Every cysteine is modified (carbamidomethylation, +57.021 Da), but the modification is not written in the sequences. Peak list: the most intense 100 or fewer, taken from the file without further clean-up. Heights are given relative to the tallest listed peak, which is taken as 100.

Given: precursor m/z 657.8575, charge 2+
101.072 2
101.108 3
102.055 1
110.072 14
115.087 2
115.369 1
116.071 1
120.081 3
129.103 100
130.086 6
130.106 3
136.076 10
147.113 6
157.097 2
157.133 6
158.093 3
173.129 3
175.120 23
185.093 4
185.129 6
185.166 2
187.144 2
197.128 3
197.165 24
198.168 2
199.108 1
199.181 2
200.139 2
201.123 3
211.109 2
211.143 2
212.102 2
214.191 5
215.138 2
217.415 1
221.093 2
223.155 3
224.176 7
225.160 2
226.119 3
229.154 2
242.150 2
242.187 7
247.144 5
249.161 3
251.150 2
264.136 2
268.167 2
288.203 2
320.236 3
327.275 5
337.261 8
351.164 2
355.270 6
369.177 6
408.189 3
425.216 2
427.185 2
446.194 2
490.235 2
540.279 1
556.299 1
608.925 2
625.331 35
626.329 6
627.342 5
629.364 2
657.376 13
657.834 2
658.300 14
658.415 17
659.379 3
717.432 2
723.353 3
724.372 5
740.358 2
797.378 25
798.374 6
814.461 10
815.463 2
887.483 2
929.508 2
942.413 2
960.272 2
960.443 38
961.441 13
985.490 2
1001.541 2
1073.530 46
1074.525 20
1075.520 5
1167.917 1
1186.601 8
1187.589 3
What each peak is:
a1 101.108
imm. Y 136.076
y1-NH3 158.093
SI-CO internal 173.129
y1 175.120
SI internal 201.123
a2 214.191
YG internal 221.093
b2-H2O 224.176
b2-NH3 225.160
b2 242.187
a3 327.275
b3-H2O 337.261
b3 355.270
y3-NH3 408.189
y3 425.216
y5 625.331
y5 M+1 626.329
y6 740.358
y7 797.378
y7 M+1 798.374
y8 960.443
y8 M+1 961.441
y9 1073.530
y9 M+1 1074.525
y9 M+2 1075.520
y10 1186.601
Interpretation: KIIYGDSISYR
Confidence in the match: 99%
Other possibilities: n/a
Error: +1.9 ppm
Cleavages seen: 8 of 10
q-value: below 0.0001
Protein match: Alpha-1,2 mannosyltransferase KTR1 (NCU06541, Q7S9I5)
Taxon: Neurospora crassa

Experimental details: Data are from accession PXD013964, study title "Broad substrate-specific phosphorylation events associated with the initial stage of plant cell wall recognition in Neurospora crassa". Derived from Neurospora crassa. Recorded for this sample: strain: FGSC 2489; genotype: wild type; medium: Vogel's salts, pre-grown on 2% sucrose; treatment: D-galacturonic acid + L-rhamnose; dose: 1 mM each; time: 2 minute. Cleaved with trypsin. Analysis was carried out on Q Exactive.